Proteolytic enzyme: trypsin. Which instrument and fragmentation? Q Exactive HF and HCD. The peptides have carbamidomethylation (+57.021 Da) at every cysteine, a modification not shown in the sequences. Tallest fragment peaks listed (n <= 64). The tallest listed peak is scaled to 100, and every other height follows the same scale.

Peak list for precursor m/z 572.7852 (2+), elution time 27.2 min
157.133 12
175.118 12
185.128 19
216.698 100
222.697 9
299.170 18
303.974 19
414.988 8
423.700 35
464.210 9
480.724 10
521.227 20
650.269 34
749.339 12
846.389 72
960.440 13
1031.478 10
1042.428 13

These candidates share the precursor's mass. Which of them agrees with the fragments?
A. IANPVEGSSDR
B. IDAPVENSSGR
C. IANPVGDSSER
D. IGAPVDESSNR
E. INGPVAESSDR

Choice A (IANPVEGSSDR). A count of matched b and y ions gives 12 for A, 2 for B, 10 for C, 2 for D and 3 for E.

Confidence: very strong, 99%
Annotation: 846.389 [y8]; 423.700 [y8 2+]; 650.269 [y6]; 521.227 [y5]; 185.128 [b2]; 299.170 [b3]; 960.440 [y9]; 157.133 [a2]; 175.118 [y1]; 749.339 [y7]; 1031.478 [y10]; 480.724 [y9 2+]; 464.210 [y4]